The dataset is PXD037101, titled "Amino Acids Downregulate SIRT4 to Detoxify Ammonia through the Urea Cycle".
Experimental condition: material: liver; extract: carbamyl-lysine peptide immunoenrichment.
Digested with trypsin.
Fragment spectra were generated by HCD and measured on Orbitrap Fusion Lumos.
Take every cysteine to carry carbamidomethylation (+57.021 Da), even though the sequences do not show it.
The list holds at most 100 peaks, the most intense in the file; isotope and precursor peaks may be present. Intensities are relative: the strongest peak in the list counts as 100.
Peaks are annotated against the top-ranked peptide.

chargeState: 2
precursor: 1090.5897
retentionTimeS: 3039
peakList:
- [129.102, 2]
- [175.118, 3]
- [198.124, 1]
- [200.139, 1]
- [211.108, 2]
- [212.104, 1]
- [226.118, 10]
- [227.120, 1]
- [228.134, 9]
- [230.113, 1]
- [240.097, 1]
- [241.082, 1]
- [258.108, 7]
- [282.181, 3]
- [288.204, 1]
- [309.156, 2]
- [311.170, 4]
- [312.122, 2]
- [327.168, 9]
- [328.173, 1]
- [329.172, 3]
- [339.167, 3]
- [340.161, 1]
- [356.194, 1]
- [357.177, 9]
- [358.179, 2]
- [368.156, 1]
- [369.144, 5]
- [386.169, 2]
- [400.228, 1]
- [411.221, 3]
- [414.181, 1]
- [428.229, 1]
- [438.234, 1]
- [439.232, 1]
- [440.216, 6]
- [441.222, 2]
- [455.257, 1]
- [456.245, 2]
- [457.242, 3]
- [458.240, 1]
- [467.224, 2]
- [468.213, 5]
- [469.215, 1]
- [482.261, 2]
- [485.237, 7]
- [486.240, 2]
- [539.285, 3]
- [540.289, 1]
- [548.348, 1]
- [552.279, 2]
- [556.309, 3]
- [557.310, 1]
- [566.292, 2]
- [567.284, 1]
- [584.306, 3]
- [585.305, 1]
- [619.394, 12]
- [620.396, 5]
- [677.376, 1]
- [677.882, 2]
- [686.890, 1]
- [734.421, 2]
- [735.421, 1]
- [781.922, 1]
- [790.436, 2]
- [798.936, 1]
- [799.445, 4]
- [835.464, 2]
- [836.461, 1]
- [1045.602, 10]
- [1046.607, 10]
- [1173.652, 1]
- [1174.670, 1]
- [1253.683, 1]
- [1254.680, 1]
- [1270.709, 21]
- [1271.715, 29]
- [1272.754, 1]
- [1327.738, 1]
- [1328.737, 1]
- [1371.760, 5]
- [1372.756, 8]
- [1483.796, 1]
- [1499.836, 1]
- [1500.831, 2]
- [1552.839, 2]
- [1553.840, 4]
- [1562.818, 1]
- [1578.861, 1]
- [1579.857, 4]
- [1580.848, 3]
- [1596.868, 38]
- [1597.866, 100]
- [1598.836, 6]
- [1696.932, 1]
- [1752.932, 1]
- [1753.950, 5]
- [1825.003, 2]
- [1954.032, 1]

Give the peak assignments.
175.118 [y1 +R]; 288.204 [y2 +L]; 548.348 [y4 +FL]; 619.394 [y5 +A]; 734.421 [y6 +D]; 835.464 [y7 +T]; 1045.602 [y9 +PL]; 1173.652 [y10 +Q]; 1270.709 [y11 +P]; 1371.760 [y12 +T]; 1499.836 [y13 +Q]; 1596.868 [y14 +P]; 798.936 [y14++]; 1752.932 [y16 +GV]; 228.134 [b2 +VQ]; 357.177 [b3 +E]; 485.237 [b5 +AG]; 584.306 [b6 +V]; 1253.683 [y11-NH3]; 677.376 [y12-H2O++]; 677.882 [y12-NH3++]; 1578.861 [y14-H2O]; 1579.857 [y14-NH3]; 790.436 [y14-NH3++]; 211.108 [b2-NH3]; 339.167 [b3-H2O]; 467.224 [b5-H2O]; 468.213 [b5-NH3]; 566.292 [b6-H2O]; 567.284 [b6-NH3]; 200.139 [a2]; 457.242 [a5]; 556.309 [a6]; 240.097 [internal EAG-H2O]; 258.108 [internal EAG]; 309.156 [internal PQT-H2O]; 327.168 [internal PQT]; 386.169 [internal QEAG]; 552.279 [internal PQTPQ]; 328.173 [internal PQT M+1]; 358.179 [b3 M+1]; 469.215 [b5-NH3 M+1]; 486.240 [b5 M+1]; 557.310 [a6 M+1]; 585.305 [b6 M+1]; 620.396 [y5 M+1]; 735.421 [y6 M+1]; 836.461 [y7 M+1]; 1046.607 [y9 M+1]; 1254.680 [y11-NH3 M+1]; 1271.715 [y11 M+1]; 1580.848 [y14-NH3 M+1]

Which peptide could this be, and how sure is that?
VQEAGVPQTPQPLTDAFLLR
Estimated probability: 99%

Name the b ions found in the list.
b2, b3, b5 and b6.

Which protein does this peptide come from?
Alpha-tocopherol transfer protein (Ttpa, Q8BWP5), residues 35 to 54.